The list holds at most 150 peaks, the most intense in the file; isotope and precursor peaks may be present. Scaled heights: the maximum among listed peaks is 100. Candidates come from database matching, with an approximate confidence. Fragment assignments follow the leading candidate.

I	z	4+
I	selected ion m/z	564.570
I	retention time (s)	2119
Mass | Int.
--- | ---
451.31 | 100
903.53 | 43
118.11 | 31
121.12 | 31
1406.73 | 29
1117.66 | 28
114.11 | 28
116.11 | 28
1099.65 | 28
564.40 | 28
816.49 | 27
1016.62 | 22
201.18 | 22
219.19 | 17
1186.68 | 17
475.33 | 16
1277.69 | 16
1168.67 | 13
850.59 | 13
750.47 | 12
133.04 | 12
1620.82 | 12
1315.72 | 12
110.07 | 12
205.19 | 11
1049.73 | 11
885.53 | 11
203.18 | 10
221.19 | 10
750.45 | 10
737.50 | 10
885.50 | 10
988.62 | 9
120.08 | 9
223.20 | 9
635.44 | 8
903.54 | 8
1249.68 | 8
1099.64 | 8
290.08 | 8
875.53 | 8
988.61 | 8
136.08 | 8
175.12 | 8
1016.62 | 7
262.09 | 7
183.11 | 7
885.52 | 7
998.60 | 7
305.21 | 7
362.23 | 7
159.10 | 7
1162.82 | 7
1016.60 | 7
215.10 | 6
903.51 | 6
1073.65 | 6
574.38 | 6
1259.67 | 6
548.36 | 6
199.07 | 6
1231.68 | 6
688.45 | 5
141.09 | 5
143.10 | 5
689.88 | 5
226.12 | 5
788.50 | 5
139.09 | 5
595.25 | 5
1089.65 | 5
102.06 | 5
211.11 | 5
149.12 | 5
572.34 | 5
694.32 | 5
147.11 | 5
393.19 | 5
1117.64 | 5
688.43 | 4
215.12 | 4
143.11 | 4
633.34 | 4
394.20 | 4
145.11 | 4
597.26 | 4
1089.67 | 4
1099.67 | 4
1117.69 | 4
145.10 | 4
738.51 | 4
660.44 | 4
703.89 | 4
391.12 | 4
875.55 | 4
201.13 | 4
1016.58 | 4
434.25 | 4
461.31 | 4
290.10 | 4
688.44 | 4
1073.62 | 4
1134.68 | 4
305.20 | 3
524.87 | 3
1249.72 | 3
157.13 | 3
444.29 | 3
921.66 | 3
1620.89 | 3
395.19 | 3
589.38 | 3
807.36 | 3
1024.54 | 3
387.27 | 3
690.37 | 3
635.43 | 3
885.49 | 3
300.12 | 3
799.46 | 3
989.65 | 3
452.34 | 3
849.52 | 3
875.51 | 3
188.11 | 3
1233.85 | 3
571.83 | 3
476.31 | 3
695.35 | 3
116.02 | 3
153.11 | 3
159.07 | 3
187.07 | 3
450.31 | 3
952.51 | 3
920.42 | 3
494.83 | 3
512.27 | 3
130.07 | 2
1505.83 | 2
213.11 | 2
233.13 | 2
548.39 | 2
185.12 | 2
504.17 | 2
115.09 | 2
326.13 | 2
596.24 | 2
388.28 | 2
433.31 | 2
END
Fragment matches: Imm-E 102.06, reporter ion 114.11, reporter ion 116.11, reporter ion 118.11, reporter ion 121.12, Imm-C(cam) 133.04, intact tag 305.21, internal-TC[Carbamidomethyl]E 391.12, y1-H2O 433.31, y1 451.31, b1 461.31, internal-C[Carbamidomethyl]EVD 504.17, b2-NH3 572.34, b2 589.38, y3 635.44, a3 660.44, b3 688.44, b9-NH3++ 695.35, y4 750.47, a4 788.50, b4-NH3 799.46, b4 816.49, y5 849.52, a5 875.53, b5-H2O 885.52, b5 903.53, a6 988.62, b6-H2O 998.60, b6 1016.62, a7 1089.67, b7-H2O 1099.65, b7 1117.66, b8-H2O 1259.67, b8 1277.69, b9 1406.73, b10 1505.83, b11 1620.82
Interpretation: [iTRAQ8plex]-RQVQSLTC[Carbamidomethyl]EVDALK[iTRAQ8plex] (high, 99%)
Modified residues: an iTRAQ 8-plex tag on the N-terminus, carbamidomethylation on C8 and an iTRAQ 8-plex tag on K14; Monoisotopic mass: 2254.2565 Da; Share of listed intensity explained: 46%; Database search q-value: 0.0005; Source protein: Vimentin (VIM, A0ABI7YXG4); Location: 321-334; Protein's organism: Felis catus; Order not fixed by the main ion series: A12-L13

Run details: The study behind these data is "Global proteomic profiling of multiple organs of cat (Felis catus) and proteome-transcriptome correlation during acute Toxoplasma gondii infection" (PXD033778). The sample was taken from Felis catus. Experimental condition: time: 7 days post-infection. Proteins were proteolysed with trypsin. The instrument in this experiment was TripleTOF 5600.